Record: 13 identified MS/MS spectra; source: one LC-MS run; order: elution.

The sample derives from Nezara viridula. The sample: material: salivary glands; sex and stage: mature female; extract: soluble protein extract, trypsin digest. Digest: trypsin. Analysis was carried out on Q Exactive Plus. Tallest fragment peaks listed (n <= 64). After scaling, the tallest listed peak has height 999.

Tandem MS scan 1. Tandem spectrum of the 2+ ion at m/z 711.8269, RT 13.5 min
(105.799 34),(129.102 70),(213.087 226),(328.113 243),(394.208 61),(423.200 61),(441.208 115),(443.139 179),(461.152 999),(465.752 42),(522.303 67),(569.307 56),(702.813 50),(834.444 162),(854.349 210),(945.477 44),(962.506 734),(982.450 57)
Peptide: AGGPSAKPPAQPDDD
Assignment confidence: 90%
Theoretical neutral mass: 1421.6423 Da
Bonds covered: 4 of 14
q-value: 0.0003
Organism: Nezara viridula
Neutral mass: 1421.639 Da
Order not shown by the fragments: A1-A6, P8-A10, P12-D15
Ion assignments:
m/z 461.152: y4
m/z 962.506: b11
m/z 328.113: internal-PDD
m/z 213.087: internal-PD
m/z 854.349: y8
m/z 443.139: y4-H2O
m/z 834.444: b10
m/z 441.208: b6
m/z 394.208: internal-PPAQ
m/z 423.200: b6-H2O
m/z 982.450: y9
m/z 569.307: b7
m/z 702.813: precursor-H2O++
m/z 945.477: b11-NH3

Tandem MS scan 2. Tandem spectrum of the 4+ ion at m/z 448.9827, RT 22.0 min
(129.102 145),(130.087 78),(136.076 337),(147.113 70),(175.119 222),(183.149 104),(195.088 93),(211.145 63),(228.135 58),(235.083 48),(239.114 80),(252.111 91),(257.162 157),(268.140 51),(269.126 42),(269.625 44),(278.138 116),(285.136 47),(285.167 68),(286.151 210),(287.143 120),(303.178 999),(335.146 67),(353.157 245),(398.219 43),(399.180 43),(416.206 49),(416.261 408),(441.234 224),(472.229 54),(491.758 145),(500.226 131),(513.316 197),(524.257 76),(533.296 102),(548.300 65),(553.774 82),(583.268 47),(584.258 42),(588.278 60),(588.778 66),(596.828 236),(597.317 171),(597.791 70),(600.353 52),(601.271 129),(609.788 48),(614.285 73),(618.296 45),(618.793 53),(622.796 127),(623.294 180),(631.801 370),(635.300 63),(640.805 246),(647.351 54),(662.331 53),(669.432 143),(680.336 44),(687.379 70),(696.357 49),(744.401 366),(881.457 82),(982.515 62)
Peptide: TNHFTPLTHGSSPLQR
Assignment confidence: 99%
Theoretical neutral mass: 1791.9016 Da
Bonds covered: 13 of 15
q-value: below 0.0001
Organism: Nezara viridula
Neutral mass: 1791.902 Da
Order not shown by the fragments: T1-H3
Ion assignments:
m/z 303.178: y2
m/z 416.261: y3
m/z 631.801: b12-H2O++
m/z 744.401: y7
m/z 640.805: b12++
m/z 353.157: b3
m/z 596.828: y11++
m/z 441.234: y8++
m/z 175.119: y1
m/z 286.151: y2-NH3
m/z 513.316: y4
m/z 257.162: y4++
m/z 491.758: y9++
m/z 500.226: b4
m/z 601.271: b5
m/z 183.149: internal-PL-CO
m/z 195.088: internal-HG
m/z 252.111: internal-NH
m/z 881.457: y8
m/z 553.774: b10++
m/z 239.114: internal-TH
m/z 687.379: y6
m/z 285.167: y2-H2O
m/z 335.146: b3-H2O
m/z 588.778: b11-NH3++
m/z 548.300: y10++
m/z 211.145: internal-PL
m/z 982.515: y9
m/z 588.278: b11-H2O++
m/z 472.229: a4
m/z 647.351: y12++
m/z 600.353: y5
m/z 285.136: internal-HF
m/z 583.268: b5-H2O
m/z 399.180: internal-NHF
m/z 398.219: y11+++

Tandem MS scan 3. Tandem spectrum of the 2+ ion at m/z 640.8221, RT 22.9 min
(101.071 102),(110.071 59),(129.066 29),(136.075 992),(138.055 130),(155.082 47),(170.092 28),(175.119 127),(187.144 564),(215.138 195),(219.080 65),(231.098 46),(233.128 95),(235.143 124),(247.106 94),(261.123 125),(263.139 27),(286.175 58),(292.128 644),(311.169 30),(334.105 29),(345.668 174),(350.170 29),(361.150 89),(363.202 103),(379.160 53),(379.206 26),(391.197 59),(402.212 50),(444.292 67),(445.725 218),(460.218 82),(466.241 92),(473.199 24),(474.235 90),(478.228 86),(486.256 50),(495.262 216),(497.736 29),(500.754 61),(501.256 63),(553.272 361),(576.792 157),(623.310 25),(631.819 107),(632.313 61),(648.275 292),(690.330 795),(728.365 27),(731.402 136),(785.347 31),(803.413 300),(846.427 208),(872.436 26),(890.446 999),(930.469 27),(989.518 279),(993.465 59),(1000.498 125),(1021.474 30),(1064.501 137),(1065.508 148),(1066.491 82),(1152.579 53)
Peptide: GAYVSIHSSGFR
Assignment confidence: 99%
Theoretical neutral mass: 1279.6309 Da
Bonds covered: 9 of 11
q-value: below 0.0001
Organism: Nezara viridula
Neutral mass: 1279.630 Da
Order not shown by the fragments: G1-A2, G10-F11
Ion assignments:
m/z 890.446: y8
m/z 136.075: Imm-Y
m/z 690.330: y6
m/z 292.128: b3
m/z 553.272: y5
m/z 803.413: y7
m/z 989.518: y9
m/z 445.725: y8++
m/z 495.262: y9++
m/z 345.668: y6++
m/z 576.792: y10++
m/z 175.119: y1
m/z 235.143: internal-YV-CO
m/z 631.819: precursor-H2O++
m/z 363.202: a4
m/z 101.071: a2
m/z 466.241: y4
m/z 478.228: b5
m/z 460.218: b5-H2O
m/z 632.313: precursor-NH3++
m/z 110.071: Imm-H
m/z 391.197: b4
m/z 1152.579: y10
m/z 379.160: internal-SSGF
m/z 486.256: y9-H2O++
m/z 402.212: y7++
m/z 350.170: internal-YVS
m/z 129.066: b2
m/z 263.139: internal-YV
m/z 728.365: b7
m/z 872.436: y8-H2O
m/z 379.206: y3

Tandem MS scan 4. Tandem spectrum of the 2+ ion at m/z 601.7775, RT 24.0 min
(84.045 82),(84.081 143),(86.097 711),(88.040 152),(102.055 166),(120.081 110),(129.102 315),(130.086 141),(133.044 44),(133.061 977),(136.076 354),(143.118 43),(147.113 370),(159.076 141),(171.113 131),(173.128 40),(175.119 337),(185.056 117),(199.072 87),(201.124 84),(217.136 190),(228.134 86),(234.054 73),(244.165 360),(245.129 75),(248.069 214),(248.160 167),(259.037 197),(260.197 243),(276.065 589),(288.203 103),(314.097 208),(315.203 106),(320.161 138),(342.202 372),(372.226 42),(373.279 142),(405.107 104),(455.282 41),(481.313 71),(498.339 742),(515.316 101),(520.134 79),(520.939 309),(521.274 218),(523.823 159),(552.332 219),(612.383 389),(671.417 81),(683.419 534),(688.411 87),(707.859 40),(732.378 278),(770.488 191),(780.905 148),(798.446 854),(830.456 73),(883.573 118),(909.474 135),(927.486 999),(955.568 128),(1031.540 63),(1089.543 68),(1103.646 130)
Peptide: DC[+57.0215]EDANPLIR
Assignment confidence: 99%
Theoretical neutral mass: 1201.5397 Da
Bonds covered: 7 of 9
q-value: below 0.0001
Organism: Nezara viridula
Neutral mass: 1201.540 Da
Order not shown by the fragments: D1-C2, P7-L8
Ion assignments:
m/z 927.486: y8
m/z 798.446: y7
m/z 498.339: y4
m/z 86.097: Imm-L/I
m/z 276.065: b2
m/z 683.419: y6
m/z 612.383: y5
m/z 175.119: y1
m/z 248.069: a2
m/z 102.055: Imm-E
m/z 88.040: a1
m/z 909.474: y8-H2O
m/z 405.107: b3
m/z 288.203: y2
m/z 84.045: Imm-E-H2O
m/z 520.134: b4
m/z 481.313: y4-NH3
m/z 133.044: Imm-C(cam)

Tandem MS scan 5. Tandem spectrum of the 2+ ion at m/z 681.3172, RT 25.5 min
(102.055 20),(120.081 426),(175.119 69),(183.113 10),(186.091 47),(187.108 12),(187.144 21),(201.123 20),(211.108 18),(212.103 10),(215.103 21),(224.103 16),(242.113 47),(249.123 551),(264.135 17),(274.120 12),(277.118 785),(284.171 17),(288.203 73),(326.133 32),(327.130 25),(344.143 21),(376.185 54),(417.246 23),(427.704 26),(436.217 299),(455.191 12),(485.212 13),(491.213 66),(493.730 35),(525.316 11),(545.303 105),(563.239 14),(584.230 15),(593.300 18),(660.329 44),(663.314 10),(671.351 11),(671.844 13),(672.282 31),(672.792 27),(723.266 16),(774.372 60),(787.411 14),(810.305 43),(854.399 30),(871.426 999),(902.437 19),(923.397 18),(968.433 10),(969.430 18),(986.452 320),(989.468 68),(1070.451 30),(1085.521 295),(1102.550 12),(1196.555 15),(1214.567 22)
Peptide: FEVDPNDQEIR
Assignment confidence: 99%
Theoretical neutral mass: 1360.6259 Da
Bonds covered: 10 of 10
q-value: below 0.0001
Organism: Nezara viridula
Neutral mass: 1360.620 Da
Order not shown by the fragments: none
Ion assignments:
m/z 871.426: y7
m/z 277.118: b2
m/z 249.123: a2
m/z 120.081: Imm-F
m/z 986.452: y8
m/z 436.217: y7++
m/z 1085.521: y9
m/z 545.303: y4
m/z 288.203: y2
m/z 175.119: y1
m/z 491.213: b4
m/z 774.372: y6
m/z 376.185: b3
m/z 660.329: y5
m/z 493.730: y8++
m/z 326.133: internal-EVD-H2O
m/z 854.399: y7-NH3
m/z 427.704: y7-NH3++
m/z 327.130: internal-DPN
m/z 417.246: y3
m/z 1214.567: y10
m/z 344.143: internal-EVD
m/z 215.103: internal-VD
m/z 102.055: Imm-E
m/z 969.430: y8-NH3
m/z 1196.555: y10-H2O
m/z 584.230: internal-PNDQE
m/z 485.212: y8-NH3++
m/z 187.108: internal-VD-CO
m/z 455.191: internal-PNDQ
m/z 212.103: internal-PN
m/z 968.433: y8-H2O

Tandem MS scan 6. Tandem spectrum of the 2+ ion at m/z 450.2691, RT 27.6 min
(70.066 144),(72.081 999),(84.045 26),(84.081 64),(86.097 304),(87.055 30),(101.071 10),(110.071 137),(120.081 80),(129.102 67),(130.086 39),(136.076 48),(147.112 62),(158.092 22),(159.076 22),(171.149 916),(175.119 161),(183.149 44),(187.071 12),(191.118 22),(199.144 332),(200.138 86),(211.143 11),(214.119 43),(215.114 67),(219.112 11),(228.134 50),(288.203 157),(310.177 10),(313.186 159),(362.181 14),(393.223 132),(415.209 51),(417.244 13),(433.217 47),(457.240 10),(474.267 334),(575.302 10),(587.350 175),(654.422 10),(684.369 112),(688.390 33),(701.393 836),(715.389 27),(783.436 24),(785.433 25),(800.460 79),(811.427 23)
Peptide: VVNLGELR
Assignment confidence: 99%
Theoretical neutral mass: 898.5236 Da
Bonds covered: 7 of 7
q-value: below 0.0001
Neutral mass: 898.524 Da
Order not shown by the fragments: none
Ion assignments:
m/z 72.081: Imm-V
m/z 171.149: a2
m/z 701.393: y6
m/z 474.267: y4
m/z 199.144: b2
m/z 86.097: Imm-L/I
m/z 587.350: y5
m/z 175.119: y1
m/z 313.186: b3
m/z 288.203: y2
m/z 684.369: y6-NH3
m/z 200.138: internal-NL-CO
m/z 800.460: y7
m/z 228.134: internal-NL
m/z 214.119: internal-VN
m/z 87.055: Imm-N
m/z 84.045: Imm-E-H2O
m/z 783.436: y7-NH3
m/z 159.076: internal-GE-CO
m/z 158.092: y1-NH3
m/z 417.244: y3
m/z 187.071: internal-GE
m/z 457.240: y4-NH3

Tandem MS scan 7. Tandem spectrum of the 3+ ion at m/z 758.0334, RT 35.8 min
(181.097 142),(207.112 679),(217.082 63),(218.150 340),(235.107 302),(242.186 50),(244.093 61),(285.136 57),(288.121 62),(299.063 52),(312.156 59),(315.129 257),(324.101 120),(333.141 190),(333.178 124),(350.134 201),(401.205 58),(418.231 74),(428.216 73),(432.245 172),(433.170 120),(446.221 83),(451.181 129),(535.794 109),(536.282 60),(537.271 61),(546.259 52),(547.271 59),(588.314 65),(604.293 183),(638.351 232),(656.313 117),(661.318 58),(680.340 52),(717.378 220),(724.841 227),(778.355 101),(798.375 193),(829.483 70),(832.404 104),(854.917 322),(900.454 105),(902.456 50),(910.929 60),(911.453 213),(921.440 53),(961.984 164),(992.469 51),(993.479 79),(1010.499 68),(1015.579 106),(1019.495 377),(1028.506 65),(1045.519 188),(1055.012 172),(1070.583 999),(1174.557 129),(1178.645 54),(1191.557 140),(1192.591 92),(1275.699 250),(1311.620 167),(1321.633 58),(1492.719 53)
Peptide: YADTILFHHEGGVDIGDVDAK
Assignment confidence: 99%
Theoretical neutral mass: 2271.0808 Da
Bonds covered: 17 of 20
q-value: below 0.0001
Organism: Nezara viridula
Neutral mass: 2271.078 Da
Order not shown by the fragments: G11-V13, A20-K21
Ion assignments:
m/z 207.112: a2
m/z 1019.495: y19++
m/z 218.150: y2
m/z 854.917: y16++
m/z 235.107: b2
m/z 724.841: y14++
m/z 717.378: y7
m/z 911.453: y17++
m/z 350.134: b3
m/z 798.375: y15++
m/z 1045.519: y11
m/z 604.293: y6
m/z 432.245: y4
m/z 1055.012: y20++
m/z 1311.620: y13
m/z 961.984: y18++
m/z 1174.557: y12
m/z 451.181: b4
m/z 333.178: y3
m/z 433.170: b4-H2O
m/z 656.313: y13++
m/z 832.404: y8
m/z 778.355: b14++
m/z 1010.499: y19-H2O++
m/z 217.082: internal-DT
m/z 288.121: internal-ADT
m/z 244.093: internal-EGG
m/z 547.271: y5
m/z 401.205: internal-ADTI
m/z 285.136: internal-FH
m/z 546.259: b5-H2O
m/z 902.456: y17-H2O++

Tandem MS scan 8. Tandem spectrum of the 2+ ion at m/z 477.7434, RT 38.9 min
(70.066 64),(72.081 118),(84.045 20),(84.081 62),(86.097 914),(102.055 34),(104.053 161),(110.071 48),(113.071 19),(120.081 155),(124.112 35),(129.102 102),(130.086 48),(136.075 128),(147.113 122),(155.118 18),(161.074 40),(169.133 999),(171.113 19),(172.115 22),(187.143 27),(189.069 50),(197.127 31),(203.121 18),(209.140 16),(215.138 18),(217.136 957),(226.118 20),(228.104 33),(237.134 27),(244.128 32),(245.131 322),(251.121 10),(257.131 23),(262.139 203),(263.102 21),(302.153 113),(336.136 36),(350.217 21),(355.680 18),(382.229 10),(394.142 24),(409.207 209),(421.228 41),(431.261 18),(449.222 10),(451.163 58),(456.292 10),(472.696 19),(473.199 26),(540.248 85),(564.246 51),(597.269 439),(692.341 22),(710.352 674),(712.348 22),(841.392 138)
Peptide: LMIGMFDK
Assignment confidence: 99%
Theoretical neutral mass: 953.4714 Da
Bonds covered: 7 of 7
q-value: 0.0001
Neutral mass: 953.472 Da
Order not shown by the fragments: none
Ion assignments:
m/z 217.136: a2
m/z 86.097: Imm-L/I
m/z 710.352: y6
m/z 597.269: y5
m/z 245.131: b2
m/z 409.207: y3
m/z 262.139: y2
m/z 104.053: Imm-M
m/z 120.081: Imm-F
m/z 841.392: y7
m/z 147.113: y1
m/z 302.153: internal-MIG
m/z 129.102: y1-H2O
m/z 540.248: y4
m/z 84.081: Imm-K-NH3
m/z 451.163: internal-GMFD
m/z 189.069: internal-GM
m/z 130.086: y1-NH3
m/z 161.074: internal-GM-CO
m/z 336.136: internal-GMF
m/z 244.128: y2-H2O
m/z 394.142: internal-MFD
m/z 692.341: y6-H2O
m/z 263.102: internal-FD
m/z 171.113: internal-IG
m/z 355.680: y6++
m/z 449.222: internal-IGMF

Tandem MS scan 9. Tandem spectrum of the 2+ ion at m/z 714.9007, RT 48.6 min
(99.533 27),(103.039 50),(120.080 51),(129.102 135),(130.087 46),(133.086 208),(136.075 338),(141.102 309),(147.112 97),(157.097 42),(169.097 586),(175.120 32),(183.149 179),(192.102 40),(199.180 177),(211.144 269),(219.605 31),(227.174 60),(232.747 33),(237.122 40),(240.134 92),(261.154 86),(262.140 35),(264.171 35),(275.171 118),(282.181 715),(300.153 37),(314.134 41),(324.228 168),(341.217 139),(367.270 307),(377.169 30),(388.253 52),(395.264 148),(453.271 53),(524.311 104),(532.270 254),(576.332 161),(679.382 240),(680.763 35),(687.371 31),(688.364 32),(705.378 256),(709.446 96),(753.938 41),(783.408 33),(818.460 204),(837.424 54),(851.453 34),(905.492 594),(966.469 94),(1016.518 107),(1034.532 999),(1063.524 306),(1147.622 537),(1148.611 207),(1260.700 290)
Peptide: APLIESIESTLGAK
Assignment confidence: 99%
Theoretical neutral mass: 1427.7872 Da
Bonds covered: 11 of 13
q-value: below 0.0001
Organism: Nezara viridula
Neutral mass: 1427.787 Da
Order not shown by the fragments: S9-T10, G12-A13
Ion assignments:
m/z 1034.532: y10
m/z 282.181: b3
m/z 905.492: y9
m/z 169.097: b2
m/z 1147.622: y11
m/z 141.102: a2
m/z 367.270: a4
m/z 1260.700: y12
m/z 211.144: internal-PL
m/z 705.378: y7
m/z 679.382: y13++
m/z 818.460: y8
m/z 183.149: internal-PL-CO
m/z 199.180: internal-LI-CO
m/z 324.228: internal-PLI
m/z 576.332: y6
m/z 395.264: b4
m/z 129.102: y1-H2O
m/z 275.171: y3
m/z 1016.518: y10-H2O
m/z 524.311: b5
m/z 147.112: y1
m/z 227.174: internal-LI
m/z 453.271: internal-PLIE
m/z 388.253: y4
m/z 130.087: y1-NH3
m/z 264.171: b3-H2O
m/z 687.371: y7-H2O

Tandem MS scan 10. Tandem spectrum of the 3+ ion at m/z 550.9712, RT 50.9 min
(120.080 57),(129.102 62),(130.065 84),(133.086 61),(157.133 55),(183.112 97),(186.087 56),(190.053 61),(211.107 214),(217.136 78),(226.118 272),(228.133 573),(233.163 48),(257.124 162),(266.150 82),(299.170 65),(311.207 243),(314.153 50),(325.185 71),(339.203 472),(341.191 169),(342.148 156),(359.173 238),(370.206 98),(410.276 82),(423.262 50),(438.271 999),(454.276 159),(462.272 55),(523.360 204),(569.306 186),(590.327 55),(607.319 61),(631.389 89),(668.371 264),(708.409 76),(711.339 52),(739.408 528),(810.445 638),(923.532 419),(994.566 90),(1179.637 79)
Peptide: LNMLNAALAAVDLHGK
Assignment confidence: 99%
Theoretical neutral mass: 1649.8923 Da
Bonds covered: 11 of 15
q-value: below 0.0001
Organism: Nezara viridula
Neutral mass: 1649.892 Da
Order not shown by the fragments: L1-N2, N5-A6, H14-K16
Ion assignments:
m/z 810.445: y8
m/z 228.133: b2
m/z 739.408: y7
m/z 923.532: y9
m/z 668.371: y6
m/z 359.173: b3
m/z 211.107: b2-NH3
m/z 569.306: y5
m/z 341.191: y3
m/z 257.124: internal-NAA
m/z 454.276: y4
m/z 342.148: b3-NH3
m/z 370.206: y7++
m/z 994.566: y10
m/z 1179.637: y12
m/z 299.170: internal-LNA
m/z 129.102: y1-H2O
m/z 186.087: internal-NA
m/z 462.272: y9++
m/z 590.327: y12++

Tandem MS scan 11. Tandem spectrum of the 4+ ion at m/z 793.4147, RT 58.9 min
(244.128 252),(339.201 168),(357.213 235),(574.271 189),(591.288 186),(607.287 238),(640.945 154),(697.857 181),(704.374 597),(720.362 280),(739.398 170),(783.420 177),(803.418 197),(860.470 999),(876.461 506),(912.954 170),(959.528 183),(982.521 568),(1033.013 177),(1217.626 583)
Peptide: DKIPEVTQALSETVANQINSGVGVIQQGM[+15.9949]K
Assignment confidence: 90%
Theoretical neutral mass: 3169.6289 Da
Bonds covered: 8 of 29
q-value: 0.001
Organism: Nezara viridula
Neutral mass: 3169.630 Da
Order not shown by the fragments: D1-K2, P4-T7, Q8-A9, L10-Q17, I18-V22, G23-V24, Q26-K30
Ion assignments:
m/z 1217.626: b24-NH3++
m/z 982.521: b9
m/z 876.461: y8
m/z 720.362: y6
m/z 244.128: b2
m/z 607.287: y5
m/z 357.213: b3
m/z 697.857: b13-H2O++
m/z 783.420: b7
m/z 912.954: b17++
m/z 339.201: b3-H2O

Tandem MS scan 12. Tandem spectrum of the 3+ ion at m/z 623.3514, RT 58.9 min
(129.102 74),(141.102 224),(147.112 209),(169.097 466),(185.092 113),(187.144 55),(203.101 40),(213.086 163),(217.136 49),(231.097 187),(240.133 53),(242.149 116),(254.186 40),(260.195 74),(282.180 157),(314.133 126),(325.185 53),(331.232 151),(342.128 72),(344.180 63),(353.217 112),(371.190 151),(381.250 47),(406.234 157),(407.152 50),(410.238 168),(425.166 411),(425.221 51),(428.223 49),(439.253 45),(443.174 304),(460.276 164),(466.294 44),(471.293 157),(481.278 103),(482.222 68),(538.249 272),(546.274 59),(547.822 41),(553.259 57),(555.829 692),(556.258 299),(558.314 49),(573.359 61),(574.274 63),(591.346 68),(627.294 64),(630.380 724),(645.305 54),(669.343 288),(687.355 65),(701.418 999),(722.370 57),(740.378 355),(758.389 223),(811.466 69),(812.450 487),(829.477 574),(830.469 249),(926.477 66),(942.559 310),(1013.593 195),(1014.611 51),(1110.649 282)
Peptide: ETETILAPAIQAGLEALK
Assignment confidence: 99%
Theoretical neutral mass: 1867.0302 Da
Bonds covered: 14 of 17
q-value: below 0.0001
Organism: Nezara viridula
Neutral mass: 1867.032 Da
Order not shown by the fragments: E1-T2, E3-I5
Ion assignments:
m/z 701.418: y7
m/z 630.380: y6
m/z 555.829: y11++
m/z 829.477: y8
m/z 812.450: y8-NH3
m/z 169.097: internal-AP
m/z 740.378: b7-H2O
m/z 942.559: y9
m/z 443.174: b4-H2O
m/z 556.258: b5-H2O
m/z 669.343: b6-H2O
m/z 1110.649: y11
m/z 141.102: internal-AP-CO
m/z 758.389: b7
m/z 147.112: y1
m/z 1013.593: y10
m/z 231.097: b2
m/z 410.238: internal-PAIQ
m/z 460.276: y4
m/z 213.086: b2-H2O
m/z 406.234: y8-H2O++
m/z 282.180: internal-LAP
m/z 371.190: internal-AGLE
m/z 331.232: y3
m/z 242.149: internal-IQ
m/z 353.217: internal-LAPA
m/z 481.278: internal-PAIQA
m/z 129.102: y1-H2O
m/z 260.195: y2
m/z 342.128: b3-H2O
m/z 811.466: y8-H2O
m/z 591.346: y12++
m/z 926.477: b9
m/z 687.355: b6
m/z 344.180: internal-ETI
m/z 574.274: b5
m/z 573.359: y5
m/z 546.274: a5
m/z 240.133: internal-APA
m/z 203.101: a2

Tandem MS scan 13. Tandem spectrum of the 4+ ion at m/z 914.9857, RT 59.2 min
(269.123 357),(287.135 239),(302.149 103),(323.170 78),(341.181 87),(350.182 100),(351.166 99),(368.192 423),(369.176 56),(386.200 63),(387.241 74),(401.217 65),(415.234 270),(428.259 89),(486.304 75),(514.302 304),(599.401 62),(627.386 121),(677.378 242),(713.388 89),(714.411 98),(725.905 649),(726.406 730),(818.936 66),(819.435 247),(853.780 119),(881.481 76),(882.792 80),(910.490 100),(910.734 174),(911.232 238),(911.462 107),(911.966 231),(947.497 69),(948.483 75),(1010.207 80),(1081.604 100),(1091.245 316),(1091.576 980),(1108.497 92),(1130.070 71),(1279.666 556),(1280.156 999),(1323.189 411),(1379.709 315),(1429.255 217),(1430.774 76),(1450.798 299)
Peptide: QASVPFGLVLSPMAEVADKEHPPPLVSFGEVGPVR
Assignment confidence: 90%
Theoretical neutral mass: 3655.9072 Da
Bonds covered: 12 of 34
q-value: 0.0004
Organism: Nezara viridula
Neutral mass: 3655.914 Da
Order not shown by the fragments: Q1-S3, P5-L8, P12-A14, E15-H21, P23-V26, S27-F28, G29-V31, G32-R35
Ion assignments:
m/z 1091.576: y31+++ isotope
m/z 726.406: y14++ isotope
m/z 725.905: y14++
m/z 1279.666: y24++
m/z 368.192: b4-H2O
m/z 1323.189: y25++
m/z 269.123: b3-H2O
m/z 1091.245: y31+++
m/z 1379.709: y26++
m/z 514.302: internal-PFGLV
m/z 1450.798: y14
m/z 415.234: internal-PFGL
m/z 677.378: y13++
m/z 287.135: b3
m/z 1429.255: y27++
m/z 910.734: precursor-NH3++++
m/z 627.386: internal-PFGLVL
m/z 302.149: internal-PFG
m/z 1081.604: b11-H2O
m/z 910.490: precursor-H2O++++
m/z 713.388: y7
m/z 428.259: y4
m/z 881.481: b9-H2O
m/z 1130.070: y21++
m/z 947.497: y9
m/z 401.217: internal-VPFG
m/z 386.200: b4
m/z 369.176: b4-NH3